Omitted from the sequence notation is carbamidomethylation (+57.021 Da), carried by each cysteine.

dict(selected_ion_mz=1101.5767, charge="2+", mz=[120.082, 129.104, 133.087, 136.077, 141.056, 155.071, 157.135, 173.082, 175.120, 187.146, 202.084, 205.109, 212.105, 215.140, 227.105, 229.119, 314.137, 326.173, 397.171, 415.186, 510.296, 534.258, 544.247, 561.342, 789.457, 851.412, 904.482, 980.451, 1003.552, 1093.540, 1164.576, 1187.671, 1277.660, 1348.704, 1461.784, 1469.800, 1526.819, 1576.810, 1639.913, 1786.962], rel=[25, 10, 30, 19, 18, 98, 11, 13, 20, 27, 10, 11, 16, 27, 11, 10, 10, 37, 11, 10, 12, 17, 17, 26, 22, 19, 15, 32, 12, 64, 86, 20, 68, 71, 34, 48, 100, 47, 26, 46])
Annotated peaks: 175.120 (y1); 851.412 (y7); 980.451 (y8); 1093.540 (y9); 1164.576 (y10); 1277.660 (y11); 1348.704 (y12); 1461.784 (y13); 1576.810 (y14); 1786.962 (y16); 215.140 (b2); 187.146 (a2); 202.084 (int(SN)); 212.105 (int(NP)); 229.119 (int(LD)); 326.173 (int(PLD)); 510.296 (int(PLDLA))
Best candidate: TLSNPLDLALALETTNSLCR
Estimated confidence: 0.99
Alternative assignments: none
Chemical formula: C93H160N26O33S | Intensity explained: 52% | Protein match: SURP and G-patch domain-containing protein 2 (SUGP2, Q8IX01) | Location: 458-477 | Measured neutral mass: 2201.139 Da

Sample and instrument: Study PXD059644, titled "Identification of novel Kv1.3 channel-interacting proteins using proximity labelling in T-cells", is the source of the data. The biological source of the sample is Homo sapiens. Sample conditions: strain: Jurkat clone E6-1; material: cells; medium: RPMI-1640 with 10% FBS. Protein digestion was performed with trypsin. The instrument in this experiment was Q Exactive. Multiply charged fragments may be listed at their singly charged m/z, since the data were charge-deconvoluted.